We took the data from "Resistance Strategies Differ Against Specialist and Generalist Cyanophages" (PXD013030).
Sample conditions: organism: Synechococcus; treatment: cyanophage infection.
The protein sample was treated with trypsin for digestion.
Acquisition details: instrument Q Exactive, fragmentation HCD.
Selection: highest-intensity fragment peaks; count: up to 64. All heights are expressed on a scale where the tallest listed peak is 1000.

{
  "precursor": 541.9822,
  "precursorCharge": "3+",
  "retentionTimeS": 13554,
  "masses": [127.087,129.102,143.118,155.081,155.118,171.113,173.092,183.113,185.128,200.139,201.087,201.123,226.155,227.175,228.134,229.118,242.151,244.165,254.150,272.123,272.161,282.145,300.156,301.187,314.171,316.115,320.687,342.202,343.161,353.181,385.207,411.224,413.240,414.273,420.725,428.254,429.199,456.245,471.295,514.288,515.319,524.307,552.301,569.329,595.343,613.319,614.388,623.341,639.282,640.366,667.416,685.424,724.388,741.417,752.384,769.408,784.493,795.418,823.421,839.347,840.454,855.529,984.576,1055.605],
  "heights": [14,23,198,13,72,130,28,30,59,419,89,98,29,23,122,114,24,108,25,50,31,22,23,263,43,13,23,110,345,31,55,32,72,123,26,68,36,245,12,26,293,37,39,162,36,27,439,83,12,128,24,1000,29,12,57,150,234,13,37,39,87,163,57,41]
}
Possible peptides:
1. (cam)-GIDILAEAVAVTLGPK	0.45
2. GID(cam)ILAEAVAVTLGPK	0.20
Measured neutral mass: 1622.925 Da
Labelled peaks, assuming the first:
127.09  int(GP-CO)
129.10  y1-H2O
143.12  int(AV-CO)
155.08  int(GP)
171.11  int(AV)
173.09  int(AE-CO)
183.11  int(VT-H2O)
185.13  int(LA)
200.14  a2
201.09  int(AE)
201.12  int(VT)
226.16  y2-H2O
227.18  int(IL)
228.13  b2
229.12  int(ID)
242.15  int(AVA)
244.17  y2
254.15  int(AVT-H2O)
272.12  int(AEA)
272.16  int(AVT)
282.15  int(EAV-H2O)
300.16  int(EAV)
301.19  y3
314.17  int(LAE)
342.20  int(IDI)
343.16  b3
385.21  int(LAEA)
413.24  int(DILA)
414.27  y4
428.25  a4
456.25  b4
515.32  y5
569.33  b5
614.39  y6
640.37  b6
667.42  y7-H2O
685.42  y7
741.42  a7
769.41  b7
784.49  y8
855.53  y9
984.58  y10
1055.61  y11